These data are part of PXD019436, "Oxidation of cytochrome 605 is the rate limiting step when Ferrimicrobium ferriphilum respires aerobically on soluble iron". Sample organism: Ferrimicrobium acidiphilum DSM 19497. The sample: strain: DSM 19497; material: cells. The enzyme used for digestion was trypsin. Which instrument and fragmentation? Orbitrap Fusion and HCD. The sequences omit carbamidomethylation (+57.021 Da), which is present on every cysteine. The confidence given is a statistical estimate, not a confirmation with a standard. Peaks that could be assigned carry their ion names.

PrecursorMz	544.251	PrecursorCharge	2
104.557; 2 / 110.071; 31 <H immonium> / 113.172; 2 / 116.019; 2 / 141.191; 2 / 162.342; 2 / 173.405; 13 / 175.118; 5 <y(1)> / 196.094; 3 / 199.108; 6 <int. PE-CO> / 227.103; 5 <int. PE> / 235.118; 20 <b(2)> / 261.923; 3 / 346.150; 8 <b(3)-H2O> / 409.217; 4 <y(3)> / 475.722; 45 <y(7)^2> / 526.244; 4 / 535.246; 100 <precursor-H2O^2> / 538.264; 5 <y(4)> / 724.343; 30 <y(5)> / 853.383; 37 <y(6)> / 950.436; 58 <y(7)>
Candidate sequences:
- HPEWEAYR, probability 99%
Modifications: none; Formula: C50H66N14O14; Intensity explained: 92%; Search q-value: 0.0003; Organism: Ferrimicrobium acidiphilum